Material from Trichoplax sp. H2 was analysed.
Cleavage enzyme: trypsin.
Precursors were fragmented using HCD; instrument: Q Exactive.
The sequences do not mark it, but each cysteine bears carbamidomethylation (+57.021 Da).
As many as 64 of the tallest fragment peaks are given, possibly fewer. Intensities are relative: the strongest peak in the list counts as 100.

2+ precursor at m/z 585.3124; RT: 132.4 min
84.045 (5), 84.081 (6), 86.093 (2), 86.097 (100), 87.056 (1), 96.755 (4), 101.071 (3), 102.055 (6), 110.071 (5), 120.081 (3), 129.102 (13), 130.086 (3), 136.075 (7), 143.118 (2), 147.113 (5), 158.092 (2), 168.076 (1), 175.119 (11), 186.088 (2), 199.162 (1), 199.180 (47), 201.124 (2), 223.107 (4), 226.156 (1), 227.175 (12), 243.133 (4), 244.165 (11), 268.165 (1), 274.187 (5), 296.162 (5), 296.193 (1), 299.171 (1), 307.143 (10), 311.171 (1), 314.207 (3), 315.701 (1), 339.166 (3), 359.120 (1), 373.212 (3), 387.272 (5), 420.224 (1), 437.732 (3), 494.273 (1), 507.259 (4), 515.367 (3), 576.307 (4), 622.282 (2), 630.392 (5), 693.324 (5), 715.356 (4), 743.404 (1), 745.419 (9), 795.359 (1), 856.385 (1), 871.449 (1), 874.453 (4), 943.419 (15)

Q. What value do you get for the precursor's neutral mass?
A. That works out to 1168.610 Da: (m/z − 1.00728) × 2.

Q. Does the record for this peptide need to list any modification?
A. Yes, this peptide carries cyclisation to pyroglutamate on the N-terminus.

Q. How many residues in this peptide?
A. A total of 10 residues.

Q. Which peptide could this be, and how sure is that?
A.
- [Gln->pyro-Glu]-QALEDDKLVR 99%

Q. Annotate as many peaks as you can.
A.
m/z 175.119: y1
m/z 274.187: y2
m/z 387.272: y3
m/z 515.367: y4
m/z 630.392: y5
m/z 315.701: y5²⁺
m/z 745.419: y6
m/z 373.212: y6²⁺
m/z 874.453: y7
m/z 437.732: y7²⁺
m/z 494.273: y8²⁺
m/z 296.162: b3
m/z 158.092: y1-NH3
m/z 84.045: a1
m/z 268.165: a3
m/z 576.307: precursor-H2O²⁺
m/z 243.133: LE internal
m/z 84.081: immonium K-NH3
m/z 86.097: immonium L/I
m/z 101.071: immonium Q
m/z 102.055: immonium E
Apparently also in the isolation window: IISYADSLCK/2 at m/z 585.29, with y1 147.113, b2 227.175, y2 307.143, b3 314.207, y3 420.224, y4 507.259, y5 622.282, y6 693.324, y7 856.385, y8 943.419